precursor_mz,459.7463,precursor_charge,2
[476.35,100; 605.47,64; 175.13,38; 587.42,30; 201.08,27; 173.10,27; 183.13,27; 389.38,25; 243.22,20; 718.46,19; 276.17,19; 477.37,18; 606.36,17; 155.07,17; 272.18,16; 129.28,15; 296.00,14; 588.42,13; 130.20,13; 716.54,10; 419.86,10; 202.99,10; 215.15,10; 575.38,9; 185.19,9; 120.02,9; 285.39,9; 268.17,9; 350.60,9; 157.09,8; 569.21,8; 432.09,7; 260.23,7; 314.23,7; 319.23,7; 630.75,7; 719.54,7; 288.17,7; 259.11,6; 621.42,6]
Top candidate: EALESLTR [0.99]
Elemental formula: C38H67N11O15
Mass error: -4.1 ppm
Matched intensity: 59%
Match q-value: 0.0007
Protein match: Arginine--tRNA ligase (argS, A9W7L3)
Taxon: Methylorubrum extorquens
Observed mass: 917.478 Da
Stretches of unproven order: E1-A2
Ion assignments: 157.09 -> y_1-H2O, 173.10 -> a_2, 175.13 -> y_1, 183.13 -> b_2-H2O, 201.08 -> b_2, 259.11 -> y_2-NH3, 276.17 -> y_2, 314.23 -> b_3, 389.38 -> y_3, 476.35 -> y_4, 477.37 -> y_4+i, 605.47 -> y_5, 606.36 -> y_5+i, 718.46 -> y_6, 719.54 -> y_6+i

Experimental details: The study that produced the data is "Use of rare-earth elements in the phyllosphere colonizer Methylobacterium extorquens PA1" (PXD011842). The analysed material came from Methylorubrum extorquens PA1. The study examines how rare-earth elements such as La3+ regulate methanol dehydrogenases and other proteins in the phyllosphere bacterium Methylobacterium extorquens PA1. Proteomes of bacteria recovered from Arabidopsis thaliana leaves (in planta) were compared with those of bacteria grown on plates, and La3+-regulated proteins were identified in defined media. Sample details: strain: PA1; material: bacterial cells. The sample was digested using trypsin. Setup: Orbitrap Fusion, HCD. Fragments were measured at unit resolution, so match them within 0.5 m/z.